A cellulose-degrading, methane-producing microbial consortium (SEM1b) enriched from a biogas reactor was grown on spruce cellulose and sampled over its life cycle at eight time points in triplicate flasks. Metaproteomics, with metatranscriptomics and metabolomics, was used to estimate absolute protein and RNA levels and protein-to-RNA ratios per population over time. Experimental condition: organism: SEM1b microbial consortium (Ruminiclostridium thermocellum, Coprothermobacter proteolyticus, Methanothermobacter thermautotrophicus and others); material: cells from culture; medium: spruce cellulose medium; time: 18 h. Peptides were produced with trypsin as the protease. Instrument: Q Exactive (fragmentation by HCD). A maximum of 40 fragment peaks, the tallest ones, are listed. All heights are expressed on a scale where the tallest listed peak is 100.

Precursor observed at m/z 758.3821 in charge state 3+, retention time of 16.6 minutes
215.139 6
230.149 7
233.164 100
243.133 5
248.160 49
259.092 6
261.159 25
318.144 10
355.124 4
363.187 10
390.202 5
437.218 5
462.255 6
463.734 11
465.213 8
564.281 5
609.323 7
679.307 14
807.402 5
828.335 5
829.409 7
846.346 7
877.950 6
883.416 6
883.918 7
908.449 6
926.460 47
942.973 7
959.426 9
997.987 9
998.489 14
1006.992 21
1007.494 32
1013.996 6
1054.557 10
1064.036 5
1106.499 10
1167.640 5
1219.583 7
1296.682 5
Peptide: FIEENTDKEIKPGYFVDTK [very strong, 99%]
Mods: none; Calculated mass: 2272.1263 Da; Matched intensity: 87%
Annotated peaks: a(2) (233.164), y(2) (248.160), y(8) (926.460), y(17)++ 13C (1007.494), b(2) (261.159), y(17)++ (1006.992), internal PGYFVD (679.307), y(17)-NH3++ (998.489), y(8)++ (463.734), y(9) (1054.557), y(3) (363.187), internal PGY (318.144), b(9) (1106.499), y(17)-H2O++ (997.987), internal PGYF (465.213), b(10) (1219.583), y(5) (609.323), y(7) (829.409), y(2)-H2O (230.149), internal EE (259.092), y(15)++ (877.950), y(4) (462.255), internal IE-CO (215.139), y(8)-H2O (908.449), y(10) (1167.640), internal PGYFV (564.281), b(3) (390.202), y(11) (1296.682), internal IE (243.133)